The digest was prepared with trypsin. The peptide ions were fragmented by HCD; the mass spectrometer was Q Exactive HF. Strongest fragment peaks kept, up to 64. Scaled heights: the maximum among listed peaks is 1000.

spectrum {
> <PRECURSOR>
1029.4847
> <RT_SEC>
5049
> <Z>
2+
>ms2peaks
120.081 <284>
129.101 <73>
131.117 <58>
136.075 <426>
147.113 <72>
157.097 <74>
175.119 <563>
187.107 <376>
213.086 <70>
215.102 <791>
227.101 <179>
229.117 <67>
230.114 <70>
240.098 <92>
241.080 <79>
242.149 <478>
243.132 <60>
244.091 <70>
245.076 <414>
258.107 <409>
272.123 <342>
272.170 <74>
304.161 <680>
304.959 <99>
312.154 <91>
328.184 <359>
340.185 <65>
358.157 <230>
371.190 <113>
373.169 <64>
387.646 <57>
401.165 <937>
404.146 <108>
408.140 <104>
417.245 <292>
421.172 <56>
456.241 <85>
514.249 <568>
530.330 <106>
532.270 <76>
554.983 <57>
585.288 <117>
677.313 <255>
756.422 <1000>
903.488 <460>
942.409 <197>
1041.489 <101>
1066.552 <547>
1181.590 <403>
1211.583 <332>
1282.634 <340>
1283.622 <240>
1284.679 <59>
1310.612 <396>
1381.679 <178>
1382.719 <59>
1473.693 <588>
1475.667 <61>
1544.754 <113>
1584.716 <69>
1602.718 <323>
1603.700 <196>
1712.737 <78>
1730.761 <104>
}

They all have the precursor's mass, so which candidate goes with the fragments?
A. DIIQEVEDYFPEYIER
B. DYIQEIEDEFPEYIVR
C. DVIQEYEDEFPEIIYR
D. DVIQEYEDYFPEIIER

D. Compare the matched b and y ions: 4 for A, 1 for B, 11 for C and 16 for D.

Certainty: 99%
Fragment annotation:
immonium F	120.08
immonium Y	136.08
y1	175.12
a2	187.11
b2	215.10
int PE	227.10
int QE-CO	230.11
int QE-H2O	240.10
int IQ	242.15
int EI	243.13
int ED	245.08
int QE	258.11
y2	304.16
b3	328.18
int PEI	340.19
int IQE	371.19
int YED	408.14
y3	417.25
int QEY	421.17
b4	456.24
y4	530.33
b5	585.29
y6	756.42
y7	903.49
y8	1066.55
y9	1181.59
y10	1310.61
y11	1473.69
y12-H2O	1584.72
y12	1602.72
y13	1730.76